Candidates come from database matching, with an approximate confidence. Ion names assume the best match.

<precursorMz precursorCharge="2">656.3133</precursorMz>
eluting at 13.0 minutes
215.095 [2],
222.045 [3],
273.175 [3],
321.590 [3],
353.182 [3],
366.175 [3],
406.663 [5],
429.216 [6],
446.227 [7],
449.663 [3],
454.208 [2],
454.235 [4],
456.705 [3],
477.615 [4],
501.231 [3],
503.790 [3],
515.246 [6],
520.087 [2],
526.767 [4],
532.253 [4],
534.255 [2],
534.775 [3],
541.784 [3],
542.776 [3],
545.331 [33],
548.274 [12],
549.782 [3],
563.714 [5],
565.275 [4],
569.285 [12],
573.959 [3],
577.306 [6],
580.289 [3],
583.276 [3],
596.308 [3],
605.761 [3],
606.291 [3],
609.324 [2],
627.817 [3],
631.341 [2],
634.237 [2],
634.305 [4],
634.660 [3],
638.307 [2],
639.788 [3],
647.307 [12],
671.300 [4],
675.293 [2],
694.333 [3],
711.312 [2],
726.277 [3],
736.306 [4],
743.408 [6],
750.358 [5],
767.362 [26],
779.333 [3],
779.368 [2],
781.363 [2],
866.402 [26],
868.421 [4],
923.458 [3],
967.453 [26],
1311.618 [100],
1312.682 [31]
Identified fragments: 577.306 -> y5, 779.368 -> y7 +SD, 866.402 -> y8 +S, 967.453 -> y9 +T, 548.274 -> y10++ +K, 446.227 -> b4, 515.246 -> b5-H2O, 647.307 -> parent-H2O++, 1311.618 -> parent
Peptide call: TDKTSSDGFTPR
Match probability: 0.90
Elemental formula: C54H86N16O22
Calculated monoisotopic mass: 1310.6103 Da
Mass error: +1.4 ppm
Matched intensity: 42%
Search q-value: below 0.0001
Source protein: TonB-dependent receptor (CCNA_03574, A0A0H3CDQ6)
Location: 501-512
Taxon: Caulobacter vibrioides
Precursor neutral mass: 1310.612 Da
Order not fixed by the main ion series: T1-D2, S6-D7, G8-R12

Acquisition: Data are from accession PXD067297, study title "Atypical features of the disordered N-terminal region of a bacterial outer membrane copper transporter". Sample source (organism): Caulobacter vibrioides NA1000. The digest was prepared with trypsin. Measured on timsTOF Pro.